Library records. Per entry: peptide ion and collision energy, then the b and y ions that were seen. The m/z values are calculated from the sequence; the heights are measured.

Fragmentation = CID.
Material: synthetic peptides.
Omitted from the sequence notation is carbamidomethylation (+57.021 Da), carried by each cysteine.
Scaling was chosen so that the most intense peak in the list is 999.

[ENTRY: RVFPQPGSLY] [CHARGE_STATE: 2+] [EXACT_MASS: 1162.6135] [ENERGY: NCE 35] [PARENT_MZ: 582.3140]
|mass/charge|rel. int.|Ion|
|:-:|:-:|:-:|
|182.081|50|y1|
|256.177|10|b2|
|295.165|110|y2|
|382.197|20|y3|
|391.719|60|b7²⁺|
|403.245|300|b3|
|435.235|50|b8²⁺|
|439.219|20|y4|
|491.777|210|b9²⁺|
|500.298|20|b4|
|536.271|919|y5|
|628.357|999|b5|
|664.330|20|y6|
|761.383|260|y7|
|782.431|30|b7|
|869.463|180|b8|
|908.451|20|y8|
|982.547|150|b9|
END

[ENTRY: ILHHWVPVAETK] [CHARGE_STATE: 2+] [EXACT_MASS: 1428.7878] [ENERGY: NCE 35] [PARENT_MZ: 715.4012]
|mass/charge|rel. int.|Ion|
|:-:|:-:|:-:|
|248.160|100|y2|
|364.234|300|b3|
|377.203|30|y3|
|448.240|80|y4|
|501.293|170|b4|
|527.303|30|b9²⁺|
|533.788|290|y9²⁺|
|547.309|20|y5|
|591.825|60|b10²⁺|
|602.317|999|y10²⁺|
|642.348|60|b11²⁺|
|644.361|589|y6|
|658.859|160|y11²⁺|
|687.373|250|b5|
|743.430|370|y7|
|786.441|500|b6|
|883.494|20|b7|
|929.509|829|y8|
|982.562|90|b8|
|1053.599|70|b9|
|1066.568|759|y9|
|1182.642|300|b10|
|1203.627|40|y10|
|1283.690|40|b11|
END

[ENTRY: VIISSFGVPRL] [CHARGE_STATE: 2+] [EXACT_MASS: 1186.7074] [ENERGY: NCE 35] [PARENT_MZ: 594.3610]
|mass/charge|rel. int.|Ion|
|:-:|:-:|:-:|
|213.160|100|b2|
|288.203|10|y2|
|326.244|60|b3|
|385.256|999|y3|
|413.276|40|b4|
|484.324|150|y4|
|488.285|240|y9²⁺|
|500.308|50|b5|
|528.814|120|b10²⁺|
|541.346|509|y5|
|544.827|20|y10²⁺|
|647.376|150|b6|
|688.414|310|y6|
|704.398|100|b7|
|775.446|230|y7|
|803.466|589|b8|
|862.478|370|y8|
|900.519|10|b9|
|975.562|420|y9|
END

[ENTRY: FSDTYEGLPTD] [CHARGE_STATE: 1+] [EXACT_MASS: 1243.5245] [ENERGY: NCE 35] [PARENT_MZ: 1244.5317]
|mass/charge|rel. int.|Ion|
|:-:|:-:|:-:|
|502.251|20|y5|
|631.293|40|y6|
|743.288|40|b6|
|794.357|20|y7|
|800.310|40|b7|
|895.404|709|y8|
|913.394|999|b8|
|1111.494|100|b10|
END

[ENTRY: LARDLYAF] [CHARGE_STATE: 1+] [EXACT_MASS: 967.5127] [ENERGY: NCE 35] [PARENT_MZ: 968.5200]
|mass/charge|rel. int.|Ion|
|:-:|:-:|:-:|
|341.230|180|b3|
|400.187|20|y3|
|456.257|629|b4|
|513.271|20|y4|
|569.341|130|b5|
|628.298|50|y5|
|732.404|460|b6|
|784.399|260|y6|
|803.441|999|b7|
|855.436|90|y7|
END

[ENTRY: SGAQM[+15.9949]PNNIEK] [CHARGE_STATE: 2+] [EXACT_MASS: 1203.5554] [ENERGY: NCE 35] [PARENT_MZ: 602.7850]
|mass/charge|rel. int.|Ion|
|:-:|:-:|:-:|
|216.098|40|b3|
|276.155|70|y2|
|344.156|70|b4|
|357.693|20|y6²⁺|
|389.239|50|y3|
|491.192|300|b5|
|495.240|180|y8²⁺|
|503.282|30|y4|
|530.758|160|y9²⁺|
|559.269|30|y10²⁺|
|617.325|10|y5|
|702.288|10|b7|
|714.378|999|y6|
|816.331|30|b8|
|861.413|320|y7|
|929.415|90|b9|
|989.472|30|y8|
|1058.457|80|b10|
END

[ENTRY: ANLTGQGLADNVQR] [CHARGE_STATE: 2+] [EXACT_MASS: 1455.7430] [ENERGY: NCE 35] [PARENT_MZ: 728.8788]
|mass/charge|rel. int.|Ion|
|:-:|:-:|:-:|
|303.178|160|y2|
|400.219|60|b4|
|402.246|60|y3|
|457.241|60|b5|
|516.289|120|y4|
|529.273|60|y10²⁺|
|579.797|160|y11²⁺|
|585.299|220|b6|
|631.316|519|y5|
|636.339|460|y12²⁺|
|642.321|80|b7|
|693.360|180|y13²⁺|
|702.353|999|y6|
|755.405|60|b8|
|815.437|220|y7|
|826.442|160|b9|
|872.458|759|y8|
|941.469|140|b10|
|1000.517|140|y9|
|1057.538|519|y10|
|1154.580|140|b12|
|1158.586|220|y11|
|1271.670|40|y12|
|1282.639|80|b13|
END

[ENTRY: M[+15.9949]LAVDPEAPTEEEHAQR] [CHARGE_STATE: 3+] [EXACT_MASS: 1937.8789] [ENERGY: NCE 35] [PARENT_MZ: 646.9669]
|mass/charge|rel. int.|Ion|
|:-:|:-:|:-:|
|261.127|160|b2|
|332.164|200|b3|
|374.215|10|y3|
|431.232|80|b4|
|511.274|20|y4|
|546.259|110|b5|
|548.755|70|y9²⁺|
|584.273|100|y10²⁺|
|640.316|10|y5|
|697.321|599|y12²⁺|
|754.834|350|y13²⁺|
|769.359|20|y6|
|772.355|20|b7|
|783.343|10|b14²⁺|
|804.368|899|y14²⁺|
|839.887|999|y15²⁺|
|843.392|30|b8|
|882.891|10|b16²⁺|
|896.429|60|y16²⁺|
|898.401|10|y7|
|1096.502|70|y9|
|1167.539|10|y10|
END

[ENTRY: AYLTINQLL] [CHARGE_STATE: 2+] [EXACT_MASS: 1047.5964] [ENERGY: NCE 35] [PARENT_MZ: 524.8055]
|mass/charge|rel. int.|Ion|
|:-:|:-:|:-:|
|235.108|40|b2|
|245.186|70|y2|
|348.192|60|b3|
|373.245|50|y3|
|449.239|90|b4|
|487.287|999|y4|
|562.324|649|b5|
|600.372|60|y5|
|676.366|40|b6|
|701.419|100|y6|
|804.425|130|b7|
|814.503|10|y7|
|917.509|160|b8|
END

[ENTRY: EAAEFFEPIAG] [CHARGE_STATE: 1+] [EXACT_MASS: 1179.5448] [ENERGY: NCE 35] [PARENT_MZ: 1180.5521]
|mass/charge|rel. int.|Ion|
|:-:|:-:|:-:|
|357.213|40|y4|
|401.167|10|b4|
|486.256|50|y5|
|548.235|50|b5|
|633.324|40|y6|
|695.304|160|b6|
|780.393|50|y7|
|824.346|879|b7|
|909.435|40|y8|
|921.399|40|b8|
|980.472|20|y9|
|1034.483|450|b9|
|1105.520|999|b10|
END

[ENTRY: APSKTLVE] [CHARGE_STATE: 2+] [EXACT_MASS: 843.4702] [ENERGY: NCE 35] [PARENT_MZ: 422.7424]
|mass/charge|rel. int.|Ion|
|:-:|:-:|:-:|
|148.060|250|y1|
|169.097|120|b2|
|247.129|110|y2|
|256.129|10|b3|
|338.697|10|y6²⁺|
|349.216|160|b7²⁺|
|384.224|30|b4|
|387.224|999|y7²⁺|
|461.261|10|y4|
|589.356|50|y5|
|598.356|110|b6|
|676.388|370|y6|
|697.424|589|b7|
|773.440|30|y7|
END

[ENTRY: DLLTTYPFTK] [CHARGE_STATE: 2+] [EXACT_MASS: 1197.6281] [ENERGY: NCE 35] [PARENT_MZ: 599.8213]
|mass/charge|rel. int.|Ion|
|:-:|:-:|:-:|
|229.118|318|b2|
|342.202|318|b3|
|395.229|30|y3|
|429.224|15|y7²⁺|
|443.250|257|b4|
|485.766|197|y8²⁺|
|492.282|424|y4|
|544.298|106|b5|
|655.345|424|y5|
|707.361|182|b6|
|756.393|439|y6|
|857.440|999|y7|
|970.524|363|y8|
|1052.530|61|b9|
END

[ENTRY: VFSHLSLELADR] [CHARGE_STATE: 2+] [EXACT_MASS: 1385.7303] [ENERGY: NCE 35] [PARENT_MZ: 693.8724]
|mass/charge|rel. int.|Ion|
|:-:|:-:|:-:|
|247.144|30|b2|
|290.146|30|y2|
|334.176|10|b3|
|361.183|60|y3|
|457.243|20|b8²⁺|
|471.235|100|b4|
|474.267|180|y4|
|513.785|20|b9²⁺|
|527.288|420|y9²⁺|
|570.804|639|y10²⁺|
|584.319|370|b5|
|603.310|180|y5|
|644.338|190|y11²⁺|
|671.351|90|b6|
|716.394|180|y6|
|784.435|70|b7|
|803.426|999|y7|
|913.478|110|b8|
|916.510|549|y8|
|1026.562|50|b9|
|1053.569|90|y9|
|1097.599|50|b10|
|1140.601|150|y10|
|1212.626|80|b11|
END